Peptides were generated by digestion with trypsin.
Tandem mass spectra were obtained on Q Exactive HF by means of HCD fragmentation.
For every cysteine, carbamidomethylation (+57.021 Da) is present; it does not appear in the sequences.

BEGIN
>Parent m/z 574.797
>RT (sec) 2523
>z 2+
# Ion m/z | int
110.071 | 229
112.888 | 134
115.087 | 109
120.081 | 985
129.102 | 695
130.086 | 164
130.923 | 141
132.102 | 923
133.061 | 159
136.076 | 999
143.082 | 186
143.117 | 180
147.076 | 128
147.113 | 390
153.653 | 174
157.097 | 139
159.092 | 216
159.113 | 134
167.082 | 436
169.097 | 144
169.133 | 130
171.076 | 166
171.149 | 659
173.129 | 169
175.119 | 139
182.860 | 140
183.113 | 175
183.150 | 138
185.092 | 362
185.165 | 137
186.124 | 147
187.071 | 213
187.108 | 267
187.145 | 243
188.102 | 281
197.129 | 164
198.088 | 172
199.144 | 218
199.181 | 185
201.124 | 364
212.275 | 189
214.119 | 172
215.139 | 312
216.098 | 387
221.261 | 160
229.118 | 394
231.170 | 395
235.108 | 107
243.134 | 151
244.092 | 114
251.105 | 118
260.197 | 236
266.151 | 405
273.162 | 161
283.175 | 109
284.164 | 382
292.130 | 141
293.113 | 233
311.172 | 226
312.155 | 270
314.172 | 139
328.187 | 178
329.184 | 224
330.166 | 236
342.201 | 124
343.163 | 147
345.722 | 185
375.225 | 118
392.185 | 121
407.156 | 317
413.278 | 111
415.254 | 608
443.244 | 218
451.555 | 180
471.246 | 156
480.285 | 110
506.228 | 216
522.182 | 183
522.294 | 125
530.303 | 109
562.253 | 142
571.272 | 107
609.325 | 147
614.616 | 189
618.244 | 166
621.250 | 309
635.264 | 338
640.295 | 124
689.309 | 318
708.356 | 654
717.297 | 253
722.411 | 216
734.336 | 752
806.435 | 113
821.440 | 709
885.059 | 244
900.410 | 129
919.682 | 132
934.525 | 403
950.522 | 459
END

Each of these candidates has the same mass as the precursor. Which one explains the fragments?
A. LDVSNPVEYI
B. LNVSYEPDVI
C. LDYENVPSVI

C
Number of matched b and y ions: 3 for A, 3 for B and 7 for C.

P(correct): 0.99
Identified fragments:
132.102 y1
231.170 y2
415.254 y4
229.118 b2
392.185 b3
635.264 b5
734.336 b6
618.244 b5-NH3
900.410 b8-H2O
201.124 a2
311.172 internal NVP
343.163 internal ENV
407.156 internal YEN
506.228 internal YENV
522.182 internal DYEN
136.076 imm. Y